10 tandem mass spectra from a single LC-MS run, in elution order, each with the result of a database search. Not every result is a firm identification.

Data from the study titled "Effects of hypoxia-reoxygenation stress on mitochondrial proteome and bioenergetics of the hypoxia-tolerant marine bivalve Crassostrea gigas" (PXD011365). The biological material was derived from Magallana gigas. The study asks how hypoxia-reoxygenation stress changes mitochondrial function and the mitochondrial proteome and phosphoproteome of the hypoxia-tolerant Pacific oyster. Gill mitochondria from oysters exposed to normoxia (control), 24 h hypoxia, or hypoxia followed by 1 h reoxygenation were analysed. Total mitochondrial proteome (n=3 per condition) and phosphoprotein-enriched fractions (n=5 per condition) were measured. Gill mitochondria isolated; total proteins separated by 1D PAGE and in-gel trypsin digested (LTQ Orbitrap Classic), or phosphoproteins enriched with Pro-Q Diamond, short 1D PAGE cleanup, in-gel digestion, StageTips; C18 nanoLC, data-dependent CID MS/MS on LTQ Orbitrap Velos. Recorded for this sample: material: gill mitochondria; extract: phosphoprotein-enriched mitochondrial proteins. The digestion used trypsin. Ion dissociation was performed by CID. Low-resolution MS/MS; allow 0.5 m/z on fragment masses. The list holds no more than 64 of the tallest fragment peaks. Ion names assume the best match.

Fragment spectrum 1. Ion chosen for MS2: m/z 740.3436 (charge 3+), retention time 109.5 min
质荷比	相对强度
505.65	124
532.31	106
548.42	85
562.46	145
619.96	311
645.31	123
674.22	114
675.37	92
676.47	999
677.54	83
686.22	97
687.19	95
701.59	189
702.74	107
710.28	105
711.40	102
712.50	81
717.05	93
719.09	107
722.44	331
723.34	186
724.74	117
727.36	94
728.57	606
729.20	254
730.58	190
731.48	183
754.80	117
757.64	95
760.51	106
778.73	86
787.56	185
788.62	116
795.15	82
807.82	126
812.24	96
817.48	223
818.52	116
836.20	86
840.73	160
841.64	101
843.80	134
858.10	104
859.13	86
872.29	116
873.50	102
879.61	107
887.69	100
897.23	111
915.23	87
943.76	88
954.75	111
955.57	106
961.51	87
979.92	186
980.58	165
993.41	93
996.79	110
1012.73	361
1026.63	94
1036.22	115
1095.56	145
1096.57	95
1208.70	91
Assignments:
532.31  y5
645.31  y6 +L
760.51  y7 +D
817.48  y8 +G
980.58  y9 +Y
1095.56  y10 +D
548.42  y10++
1208.70  y11 +L
754.80  y13++ +HY
1012.73  y18++
710.28  b7
562.46  b10++ +HYL
619.96  b11++ +D
701.59  b12++ +Y
787.56  b14++ +GD
843.80  b15++ +L
887.69  b16++ +S
979.92  b18++ +NA
818.52  y8 iso1
1096.57  y10 iso1
Sequence: GHDDLGDHYLDYGDLSNALK selected as M+1
Confidence: 99%
Other possibilities: none in contention

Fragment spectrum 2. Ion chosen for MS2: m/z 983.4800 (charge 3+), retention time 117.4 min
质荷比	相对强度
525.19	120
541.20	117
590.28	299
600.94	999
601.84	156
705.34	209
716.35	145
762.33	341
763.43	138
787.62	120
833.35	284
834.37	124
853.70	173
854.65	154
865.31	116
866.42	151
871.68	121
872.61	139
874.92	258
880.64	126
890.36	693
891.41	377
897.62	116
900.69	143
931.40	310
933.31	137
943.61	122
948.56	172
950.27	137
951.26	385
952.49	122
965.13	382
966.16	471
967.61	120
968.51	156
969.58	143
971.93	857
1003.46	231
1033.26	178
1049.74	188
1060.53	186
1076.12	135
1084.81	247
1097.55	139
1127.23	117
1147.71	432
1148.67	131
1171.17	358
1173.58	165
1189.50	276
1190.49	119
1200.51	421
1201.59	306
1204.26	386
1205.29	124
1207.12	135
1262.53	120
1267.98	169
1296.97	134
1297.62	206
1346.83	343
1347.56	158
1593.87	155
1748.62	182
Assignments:
590.28  y6
705.34  y7 +N(+0.98)
762.33  y8 +G
833.35  y9 +A
890.36  y10 +G
1003.46  y11 +L
1189.50  y13 +GE
716.35  y15++ +KL
968.51  y19++
1033.26  y20++ +E
1147.71  y22++ +TQ
1204.26  y23++ +L
1297.62  y25++ +GE
865.31  y25+++
1346.83  y26++ +V
880.64  b15++
525.19  b5-NH3
866.42  b8-H2O
1171.17  b22-H2O++
763.43  y8 iso1
834.37  y9 iso1
891.41  y10 iso1
1190.49  y13 iso1
Sequence: QQVGELTQENDFEKLGELGAGN(+0.98)GGVVMK
Confidence: 98%
Other possibilities: none in contention

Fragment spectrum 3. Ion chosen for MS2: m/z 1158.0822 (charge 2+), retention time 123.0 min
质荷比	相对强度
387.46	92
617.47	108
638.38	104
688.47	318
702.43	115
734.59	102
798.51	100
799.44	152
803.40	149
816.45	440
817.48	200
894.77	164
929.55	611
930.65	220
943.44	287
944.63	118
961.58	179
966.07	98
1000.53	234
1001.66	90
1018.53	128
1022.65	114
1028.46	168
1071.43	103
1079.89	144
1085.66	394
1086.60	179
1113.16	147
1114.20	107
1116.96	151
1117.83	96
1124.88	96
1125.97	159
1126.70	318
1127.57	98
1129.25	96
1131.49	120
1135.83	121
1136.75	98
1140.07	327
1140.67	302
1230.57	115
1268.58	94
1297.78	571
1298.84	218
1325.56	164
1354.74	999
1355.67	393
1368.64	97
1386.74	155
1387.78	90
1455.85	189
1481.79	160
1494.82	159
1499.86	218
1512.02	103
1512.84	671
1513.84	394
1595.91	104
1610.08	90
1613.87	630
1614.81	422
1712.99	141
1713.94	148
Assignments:
387.46  y3 +VLR
617.47  y5 +DD
688.47  y6 +A
816.45  y7 +Q
929.55  y8 +I
1085.66  y10 +GV
1297.78  y12 +PN(+0.98)
1354.74  y13 +G
1455.85  y14 +T
1512.84  y15 +G
1613.87  y16 +T
1712.99  y17 +V
966.07  y19++ +AM(+15.99)
1022.65  y20++ +L
702.43  b7
803.40  b8 +T
961.58  b10 +GT
1018.53  b11 +G
1230.57  b13 +PN(+0.98)
1386.74  b15 +GV
1499.86  b16 +I
799.44  y7-NH3
1494.82  y15-H2O
1595.91  y16-H2O
943.44  b10-H2O
1000.53  b11-H2O
1368.64  b15-H2O
1481.79  b16-H2O
798.51  y7-H2O or y16-H2O++
817.48  y7 iso1
944.63  b10-H2O iso1
1001.66  b11-H2O iso1
1086.60  y10 iso1
1298.84  y12 iso1
1355.67  y13 iso1
1387.78  b15 iso1
1513.84  y15 iso1
1614.81  y16 iso1
1713.94  y17 iso1
Sequence: GVDLAM(+15.99)VTGTGPN(+0.98)GVIQADDVLR
Confidence: 98%
Other possibilities: none in contention

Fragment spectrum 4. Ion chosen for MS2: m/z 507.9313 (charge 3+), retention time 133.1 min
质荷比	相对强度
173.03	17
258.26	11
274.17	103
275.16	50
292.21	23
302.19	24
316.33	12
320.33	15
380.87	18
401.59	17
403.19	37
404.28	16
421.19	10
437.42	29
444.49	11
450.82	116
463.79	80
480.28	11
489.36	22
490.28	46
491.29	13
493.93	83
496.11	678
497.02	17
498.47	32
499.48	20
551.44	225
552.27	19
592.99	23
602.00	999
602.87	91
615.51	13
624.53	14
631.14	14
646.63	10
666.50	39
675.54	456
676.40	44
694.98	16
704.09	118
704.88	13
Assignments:
493.93  y8++
551.44  y9++ +D
602.00  y10++ +T
675.54  y11++ +F
450.82  y11+++
704.09  y12++ +G
592.99  y10-H2O++
666.50  y11-H2O++
302.19  b3-H2O
403.19  b4-H2O
Sequence: N(+0.98)GFTDLLEKVEQK
Confidence: 98%
Other possibilities: none in contention

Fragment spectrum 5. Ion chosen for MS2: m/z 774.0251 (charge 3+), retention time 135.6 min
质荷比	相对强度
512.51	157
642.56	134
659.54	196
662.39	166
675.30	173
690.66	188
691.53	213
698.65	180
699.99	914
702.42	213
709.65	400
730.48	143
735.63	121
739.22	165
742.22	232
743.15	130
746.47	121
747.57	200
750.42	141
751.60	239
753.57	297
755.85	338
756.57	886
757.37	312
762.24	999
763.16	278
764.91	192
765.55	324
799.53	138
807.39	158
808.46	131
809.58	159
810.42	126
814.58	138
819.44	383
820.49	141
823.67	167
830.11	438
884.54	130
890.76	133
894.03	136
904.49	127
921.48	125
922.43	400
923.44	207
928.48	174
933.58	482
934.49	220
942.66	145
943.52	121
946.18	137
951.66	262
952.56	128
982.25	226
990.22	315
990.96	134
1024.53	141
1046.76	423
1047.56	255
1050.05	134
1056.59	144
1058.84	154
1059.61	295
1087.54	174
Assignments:
762.24  y7
819.44  y8 +G
982.25  y9 +Y
699.99  y12++ +NQC(+71.04)
756.57  y13++ +I
830.11  y14++ +F
894.03  y15++ +Q
662.39  b6
922.43  b8 +FI
1087.54  b19++
951.66  y16++ or b16++
1058.84  b18++ or y18++
763.16  y7 iso1
820.49  y8 iso1
923.44  b8 iso1
Sequence: GFTLDQFINQC(+71.04)YGNTEDVGK
Confidence: 70%
Other possibilities: none in contention

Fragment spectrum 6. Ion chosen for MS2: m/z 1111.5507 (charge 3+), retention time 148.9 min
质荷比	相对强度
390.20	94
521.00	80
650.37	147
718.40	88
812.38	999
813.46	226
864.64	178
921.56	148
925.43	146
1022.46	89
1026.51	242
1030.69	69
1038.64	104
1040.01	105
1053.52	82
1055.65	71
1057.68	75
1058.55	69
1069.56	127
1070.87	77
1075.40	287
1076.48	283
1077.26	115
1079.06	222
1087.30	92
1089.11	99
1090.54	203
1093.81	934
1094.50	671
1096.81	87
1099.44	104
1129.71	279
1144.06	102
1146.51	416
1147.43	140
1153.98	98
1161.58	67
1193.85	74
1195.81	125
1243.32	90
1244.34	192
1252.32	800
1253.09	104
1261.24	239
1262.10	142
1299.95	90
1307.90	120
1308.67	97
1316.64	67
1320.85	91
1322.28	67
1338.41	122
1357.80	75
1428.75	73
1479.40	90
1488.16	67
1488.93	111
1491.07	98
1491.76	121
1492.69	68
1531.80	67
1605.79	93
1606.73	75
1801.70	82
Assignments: none
Sequence: no reliable match

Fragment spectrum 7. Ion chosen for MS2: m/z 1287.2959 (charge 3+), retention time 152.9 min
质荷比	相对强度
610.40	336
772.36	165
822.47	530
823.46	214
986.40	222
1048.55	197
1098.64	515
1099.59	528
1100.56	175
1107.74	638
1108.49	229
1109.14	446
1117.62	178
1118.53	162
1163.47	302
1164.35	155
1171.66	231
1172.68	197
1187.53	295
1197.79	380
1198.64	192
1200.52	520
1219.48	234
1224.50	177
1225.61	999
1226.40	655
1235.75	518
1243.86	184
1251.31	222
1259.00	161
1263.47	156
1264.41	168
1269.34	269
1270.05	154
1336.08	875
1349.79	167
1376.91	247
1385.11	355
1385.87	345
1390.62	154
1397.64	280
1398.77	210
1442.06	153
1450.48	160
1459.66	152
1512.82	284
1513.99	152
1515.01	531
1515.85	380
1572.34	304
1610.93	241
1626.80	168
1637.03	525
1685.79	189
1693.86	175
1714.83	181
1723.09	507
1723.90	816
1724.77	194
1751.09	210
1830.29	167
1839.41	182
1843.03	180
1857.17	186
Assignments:
610.40  y5
822.47  y7 +PD
1098.64  y9 +FE
1197.79  y10 +V
1397.64  y12 +LS
1512.82  y13 +D
1107.74  y19++
1171.66  y20++ +Q
1200.52  y21++ +G
1235.75  y22++ +A
1336.08  y24++ +AE
1385.11  y25++ +V
1515.01  y27++ +MQ
1572.34  y28++ +D
1048.55  y28+++
1637.03  y29++ +E
1723.09  y31++ +GD
1225.61  y33+++ +TQ
1459.66  b14
1626.80  b16-H2O
823.46  y7 iso1
1198.64  y10 iso1
1398.77  y12 iso1
1513.99  y13 iso1
Sequence: AITQGDEDMQVAEAGQPFKESLDLSVFEPDHINVK selected as M+2
Confidence: 98%
Other possibilities: none in contention

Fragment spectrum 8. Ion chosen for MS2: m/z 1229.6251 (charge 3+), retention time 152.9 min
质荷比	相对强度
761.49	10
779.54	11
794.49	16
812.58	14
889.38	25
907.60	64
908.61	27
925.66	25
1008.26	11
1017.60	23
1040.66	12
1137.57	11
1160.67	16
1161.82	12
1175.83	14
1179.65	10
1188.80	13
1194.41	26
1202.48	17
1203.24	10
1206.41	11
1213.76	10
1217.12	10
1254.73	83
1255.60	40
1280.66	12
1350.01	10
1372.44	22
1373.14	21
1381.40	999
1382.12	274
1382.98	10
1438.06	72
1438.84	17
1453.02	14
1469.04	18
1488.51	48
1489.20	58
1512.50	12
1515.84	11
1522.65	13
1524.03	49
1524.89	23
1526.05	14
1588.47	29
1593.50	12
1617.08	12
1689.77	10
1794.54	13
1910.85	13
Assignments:
1254.73  y22++
1381.40  y25++ +PGV
1438.06  y26++ +L
1488.51  y27++ +T
1524.03  y28++ +A
925.66  b9
1017.60  b19++
907.60  b9-H2O
Sequence: ALLTLQATLPGVPFNYYGNEIGM(+15.99)TDHPTLSPPNK selected as M+1
Confidence: 45%
Other possibilities: ALLTLQATLPGVPFNYYGNEIGM(+15.99)TDHPTLSPPN(+0.98)K (10%)
The 1 Da shift has two readings: isotope or deamidation.

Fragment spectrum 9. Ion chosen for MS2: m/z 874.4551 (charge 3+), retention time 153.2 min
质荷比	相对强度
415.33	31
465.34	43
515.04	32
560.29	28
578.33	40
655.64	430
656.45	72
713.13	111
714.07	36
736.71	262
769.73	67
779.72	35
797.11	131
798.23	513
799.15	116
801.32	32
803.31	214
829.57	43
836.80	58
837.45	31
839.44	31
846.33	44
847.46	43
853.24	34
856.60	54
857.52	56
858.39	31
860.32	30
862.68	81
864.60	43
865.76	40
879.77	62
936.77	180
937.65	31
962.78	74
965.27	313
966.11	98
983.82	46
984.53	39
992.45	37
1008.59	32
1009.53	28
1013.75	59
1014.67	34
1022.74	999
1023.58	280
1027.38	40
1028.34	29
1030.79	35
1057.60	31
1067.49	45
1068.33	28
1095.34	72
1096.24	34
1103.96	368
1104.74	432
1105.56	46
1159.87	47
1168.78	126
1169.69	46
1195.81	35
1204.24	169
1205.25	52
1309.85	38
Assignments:
1309.85  y12
655.64  y12++
713.13  y13++ +D
798.23  y15++ +GL
936.77  y17++ +NY
965.27  y18++ +G
1022.74  y19++ +N(+0.98)
1103.96  y20++ +Y
736.71  y20+++
1168.78  y21++ +E
1204.24  y22++ +A
803.31  y22+++
415.33  b4
578.33  b5 +Y
1027.38  b9
560.29  b5-H2O
846.33  b8-H2O
797.11  b15++ or y22-H2O+++
1028.34  b9 iso1
Sequence: ITAEYN(+0.98)GNYGLDPALVLRPLMSGR
Confidence: 65%
Other possibilities: ITAEYNGN(+0.98)YGLDPALVLRPLMSGR (25%)
Same sequence; the site is what is uncertain.

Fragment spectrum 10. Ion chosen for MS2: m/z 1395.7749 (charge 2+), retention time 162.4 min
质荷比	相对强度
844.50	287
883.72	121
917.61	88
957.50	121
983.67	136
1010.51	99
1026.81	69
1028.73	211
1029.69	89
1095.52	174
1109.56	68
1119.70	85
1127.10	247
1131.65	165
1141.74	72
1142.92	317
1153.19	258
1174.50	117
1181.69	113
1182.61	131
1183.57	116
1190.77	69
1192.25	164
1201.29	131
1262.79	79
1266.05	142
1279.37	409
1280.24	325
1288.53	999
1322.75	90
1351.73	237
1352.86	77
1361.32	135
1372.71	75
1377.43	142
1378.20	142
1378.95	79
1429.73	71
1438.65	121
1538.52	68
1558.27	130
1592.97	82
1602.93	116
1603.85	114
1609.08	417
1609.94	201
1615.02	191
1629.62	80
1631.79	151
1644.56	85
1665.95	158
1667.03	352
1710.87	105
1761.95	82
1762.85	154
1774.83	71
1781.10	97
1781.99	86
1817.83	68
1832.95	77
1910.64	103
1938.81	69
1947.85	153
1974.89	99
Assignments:
844.50  y7
957.50  y8 +I
1028.73  y9 +A
1141.74  y10 +L
1351.73  y12 +PL
1609.08  y14 +PC(+57.02)
1665.95  y15 +G
1781.10  y16 +N(+0.98)
1127.10  y20++
1288.53  y23++ +PII
1010.51  b9
1182.61  b11 +N(+0.98)G
1279.37  b12 +P
1762.85  b16
1262.79  b12-NH3
1631.79  b15-H2O
1029.69  y9 iso1
1183.57  b11 iso1
1280.24  b12 iso1
1352.86  y12 iso1
1609.94  y14 iso1
1781.99  y16 iso1
Sequence: DVPIITQNEN(+0.98)GPC(+57.02)PLLAIMNILLLK
Confidence: 70%
Other possibilities: DVPIITQNENGPC(+57.02)PLLAIMNILLLK selected as M+1 (15%)
The 1 Da shift has two readings: isotope or deamidation.